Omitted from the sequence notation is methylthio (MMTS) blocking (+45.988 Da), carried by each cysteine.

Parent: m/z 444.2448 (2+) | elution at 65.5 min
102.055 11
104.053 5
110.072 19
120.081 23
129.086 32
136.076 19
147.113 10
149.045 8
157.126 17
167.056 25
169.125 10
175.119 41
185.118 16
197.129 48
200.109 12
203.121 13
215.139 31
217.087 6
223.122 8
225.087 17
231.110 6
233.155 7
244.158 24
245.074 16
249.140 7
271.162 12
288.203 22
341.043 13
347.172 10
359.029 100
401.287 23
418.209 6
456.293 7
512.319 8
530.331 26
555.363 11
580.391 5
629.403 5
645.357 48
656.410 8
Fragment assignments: 175.119 = y1 | 288.203 = y2 | 401.287 = y3 | 530.331 = y4 | 645.357 = y5 | 512.319 = y4-H2O | 102.055 = a1 | 215.139 = a2
Best candidate: EIDELIR
Conf.: 0.99
Modified residues: none; Formula: C38H66N10O14; Calculated mass: 886.4760 Da; Matched intensity: 29%; Protein match: Ribosome maturation protein SBDS (SBDS, Q5ZIY4); Location: 219-225; Organism: Gallus gallus; Observed mass: 886.475 Da

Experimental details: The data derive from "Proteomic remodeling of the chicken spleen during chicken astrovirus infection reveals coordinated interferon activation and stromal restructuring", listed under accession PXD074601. Species of origin: Gallus gallus. The proteins had been digested by trypsin. Instrument | Q Exactive.